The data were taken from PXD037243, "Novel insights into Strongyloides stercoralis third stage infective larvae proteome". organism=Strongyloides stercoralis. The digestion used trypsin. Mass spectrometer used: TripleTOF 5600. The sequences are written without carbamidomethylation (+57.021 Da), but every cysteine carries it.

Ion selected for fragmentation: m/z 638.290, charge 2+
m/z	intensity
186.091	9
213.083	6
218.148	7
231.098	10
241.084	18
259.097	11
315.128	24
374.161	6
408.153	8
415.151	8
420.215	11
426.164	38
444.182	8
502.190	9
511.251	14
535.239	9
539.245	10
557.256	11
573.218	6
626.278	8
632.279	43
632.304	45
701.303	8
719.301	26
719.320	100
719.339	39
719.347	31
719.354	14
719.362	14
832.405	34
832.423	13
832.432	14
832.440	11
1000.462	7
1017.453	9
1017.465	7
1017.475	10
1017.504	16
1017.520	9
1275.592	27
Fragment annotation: y2 +AK (218.148), y4 +SD (420.215), y5 +D (535.239), y6 +P (632.279), y7 +S (719.320), y8 +I (832.405), y10 +GQ (1017.475), b2 +EE (259.097), b5 +GQI (557.256), y7-H2O (701.303), y10-NH3 (1000.462), b2-H2O (241.084), b4-H2O (426.164), b5-H2O (539.245), b6-H2O (626.278), a2 (231.098), int. EGQ (315.128)
Proposed peptide: EEGQISPDSDAK
Assignment confidence: 99%
Chemical formula: C51H82N14O24; Calculated monoisotopic mass: 1274.5626 Da; Bond coverage: 7 of 11; Observed mass: 1274.565 Da; Order not fixed by the main ion series: G3-Q4, S9-D10, A11-K12